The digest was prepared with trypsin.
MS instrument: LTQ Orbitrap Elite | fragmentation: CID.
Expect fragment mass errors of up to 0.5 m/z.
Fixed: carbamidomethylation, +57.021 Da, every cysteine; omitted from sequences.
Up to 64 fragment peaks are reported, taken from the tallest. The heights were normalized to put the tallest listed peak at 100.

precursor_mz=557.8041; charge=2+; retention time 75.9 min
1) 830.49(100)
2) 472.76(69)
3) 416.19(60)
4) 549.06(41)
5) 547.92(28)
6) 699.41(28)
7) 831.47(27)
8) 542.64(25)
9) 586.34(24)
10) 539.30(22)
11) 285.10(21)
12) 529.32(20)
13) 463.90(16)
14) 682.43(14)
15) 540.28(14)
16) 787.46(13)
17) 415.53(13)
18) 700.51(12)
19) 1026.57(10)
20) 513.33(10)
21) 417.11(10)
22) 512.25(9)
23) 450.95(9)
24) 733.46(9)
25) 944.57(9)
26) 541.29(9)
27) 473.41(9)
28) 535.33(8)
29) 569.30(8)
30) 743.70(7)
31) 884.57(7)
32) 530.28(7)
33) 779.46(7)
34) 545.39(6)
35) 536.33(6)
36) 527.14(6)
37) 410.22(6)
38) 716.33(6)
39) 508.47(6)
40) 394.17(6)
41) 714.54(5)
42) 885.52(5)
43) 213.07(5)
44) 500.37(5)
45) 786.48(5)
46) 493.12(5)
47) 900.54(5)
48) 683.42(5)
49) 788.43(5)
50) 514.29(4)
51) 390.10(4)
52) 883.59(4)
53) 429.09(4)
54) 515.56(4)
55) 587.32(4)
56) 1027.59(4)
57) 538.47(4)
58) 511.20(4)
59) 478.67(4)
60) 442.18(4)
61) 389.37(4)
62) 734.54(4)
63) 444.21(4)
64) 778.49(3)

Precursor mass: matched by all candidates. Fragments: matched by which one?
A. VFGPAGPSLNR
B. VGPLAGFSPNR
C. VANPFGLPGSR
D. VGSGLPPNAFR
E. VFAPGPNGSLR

VANPFGLPGSR, option C. Per candidate, the matched b and y ions number 4 for A, 2 for B, 11 for C, 2 for D and 5 for E.

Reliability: 0.99
Matched peaks:
b3 285.10
y4 416.19
y4 M+1 417.11
y9-H2O 2+ 463.90
y9 2+ 472.76
y10 2+ 508.47
b5-NH3 512.25
y5 or b5 529.32
p-H2O 2+ 549.06
b6-NH3 or y6-NH3 569.30
y6 or b6 586.34
b7-NH3 682.43
b7-NH3 M+1 683.42
b7 699.41
b7 M+1 700.51
y7-NH3 716.33
y7 733.46
y7 M+1 734.54
b8-H2O 778.49
b8-NH3 779.46
y8 830.49
y8 M+1 831.47
y9 944.57